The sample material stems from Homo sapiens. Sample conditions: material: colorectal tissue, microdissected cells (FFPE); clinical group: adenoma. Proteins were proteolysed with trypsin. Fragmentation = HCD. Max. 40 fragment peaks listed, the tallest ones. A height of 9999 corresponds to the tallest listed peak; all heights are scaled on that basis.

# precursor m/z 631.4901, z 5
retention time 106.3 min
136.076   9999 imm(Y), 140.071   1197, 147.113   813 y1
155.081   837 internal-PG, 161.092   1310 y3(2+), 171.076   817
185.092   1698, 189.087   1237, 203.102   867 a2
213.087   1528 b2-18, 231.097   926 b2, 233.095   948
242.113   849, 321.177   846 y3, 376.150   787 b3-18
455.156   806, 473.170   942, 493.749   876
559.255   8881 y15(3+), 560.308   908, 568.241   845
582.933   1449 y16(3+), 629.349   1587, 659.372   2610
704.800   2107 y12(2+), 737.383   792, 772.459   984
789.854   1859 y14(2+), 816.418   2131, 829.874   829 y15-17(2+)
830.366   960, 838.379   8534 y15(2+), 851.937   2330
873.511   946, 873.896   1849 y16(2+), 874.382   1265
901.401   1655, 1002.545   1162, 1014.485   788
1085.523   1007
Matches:
1. ETYGGSDLREDAIAPGISEHTC[Carbamidomethyl]MRADSSK, 0.90
Modified residues: carbamidomethylation on C22
Molecular formula: C128H205N39O50S2
Monoisotopic mass: 3152.4139 Da
From protein: V-set and immunoglobulin domain-containing protein 2 (VSIG2, Q96IQ7)
Organism: Homo sapiens
Residues the ladder does not order: E1-T2, Y3-I13, G16-I17, S18-D26